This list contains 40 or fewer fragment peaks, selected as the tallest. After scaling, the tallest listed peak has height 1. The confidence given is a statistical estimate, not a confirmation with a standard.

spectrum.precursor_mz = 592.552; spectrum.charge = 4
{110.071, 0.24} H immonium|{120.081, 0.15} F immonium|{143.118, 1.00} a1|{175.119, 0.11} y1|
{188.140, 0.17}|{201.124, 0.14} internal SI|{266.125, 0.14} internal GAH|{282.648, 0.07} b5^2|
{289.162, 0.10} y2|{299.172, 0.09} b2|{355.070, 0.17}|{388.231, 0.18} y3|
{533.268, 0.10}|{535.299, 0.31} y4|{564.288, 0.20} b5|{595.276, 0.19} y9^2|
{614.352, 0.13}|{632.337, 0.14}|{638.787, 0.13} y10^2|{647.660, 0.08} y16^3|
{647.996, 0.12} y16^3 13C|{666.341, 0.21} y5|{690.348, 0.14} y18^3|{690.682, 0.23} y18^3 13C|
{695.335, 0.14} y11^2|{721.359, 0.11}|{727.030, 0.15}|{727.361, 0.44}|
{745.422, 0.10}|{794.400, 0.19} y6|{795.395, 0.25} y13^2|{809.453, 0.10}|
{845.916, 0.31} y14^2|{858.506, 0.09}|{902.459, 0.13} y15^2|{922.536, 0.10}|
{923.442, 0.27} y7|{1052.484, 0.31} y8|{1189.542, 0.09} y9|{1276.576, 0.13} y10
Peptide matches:
1. [Carbamidomethyl]-LQGAHLTSILSHEEQMFVNR	likely
2. LQGAH[Carbamidomethyl]LTSILSHEEQMFVNR	unlikely

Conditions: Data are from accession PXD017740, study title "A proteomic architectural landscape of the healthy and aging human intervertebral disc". The sample was obtained from Homo sapiens. Conditions of this sample: material: intervertebral disc; extract: 4M guanidine hydrochloride extract, tryptic peptides; fraction: high pH reversed-phase fraction 2. Peptides were produced with trypsin as the protease. The peptide ions were fragmented by HCD; the mass spectrometer was Orbitrap Fusion Lumos.